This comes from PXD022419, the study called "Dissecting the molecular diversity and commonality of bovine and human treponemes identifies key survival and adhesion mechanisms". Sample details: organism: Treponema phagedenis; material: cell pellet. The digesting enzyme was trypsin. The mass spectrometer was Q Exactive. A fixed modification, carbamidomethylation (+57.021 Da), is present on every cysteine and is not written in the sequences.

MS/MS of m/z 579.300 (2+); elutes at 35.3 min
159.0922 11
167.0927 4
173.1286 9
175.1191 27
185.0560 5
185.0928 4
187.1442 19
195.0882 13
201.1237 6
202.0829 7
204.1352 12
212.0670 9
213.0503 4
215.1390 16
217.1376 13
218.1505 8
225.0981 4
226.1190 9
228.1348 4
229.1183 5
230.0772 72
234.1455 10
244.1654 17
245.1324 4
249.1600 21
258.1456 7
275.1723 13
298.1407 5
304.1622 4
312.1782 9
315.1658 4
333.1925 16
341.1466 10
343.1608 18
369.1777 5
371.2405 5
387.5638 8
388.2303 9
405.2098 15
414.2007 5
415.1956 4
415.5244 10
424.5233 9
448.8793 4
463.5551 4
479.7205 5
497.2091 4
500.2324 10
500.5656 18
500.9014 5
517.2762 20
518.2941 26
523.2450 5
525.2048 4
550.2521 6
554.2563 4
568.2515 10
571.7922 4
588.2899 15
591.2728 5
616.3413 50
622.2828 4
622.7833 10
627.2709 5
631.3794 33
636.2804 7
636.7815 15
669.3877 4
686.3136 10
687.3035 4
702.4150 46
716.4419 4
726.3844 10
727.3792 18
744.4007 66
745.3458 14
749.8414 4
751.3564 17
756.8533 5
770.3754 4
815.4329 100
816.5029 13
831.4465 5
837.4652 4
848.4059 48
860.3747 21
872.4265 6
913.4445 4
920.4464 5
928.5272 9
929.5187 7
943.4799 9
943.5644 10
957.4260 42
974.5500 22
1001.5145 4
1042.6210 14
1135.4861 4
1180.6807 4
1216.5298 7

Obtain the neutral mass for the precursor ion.
(m/z − 1.00728) × 2 = 1156.585 Da.

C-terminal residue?
Arginine (R).

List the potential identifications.
DNLAQVEVNR [99%]

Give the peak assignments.
815.43: y7
230.08: b2
744.40: y6
616.34: y5
175.12: y1
517.28: y4
727.38: y6-NH3
343.16: b3
726.38: y6-H2O
388.23: y3
212.07: b2-H2O
928.53: y8
202.08: a2
414.20: b4
315.17: a3
213.05: b2-NH3
770.38: b7

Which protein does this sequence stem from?
Tetratricopeptide repeat protein (TPHV1_10338, A0A0B7GUN1, Treponema phagedenis), residues 230 to 239 (shared; other genes: 1).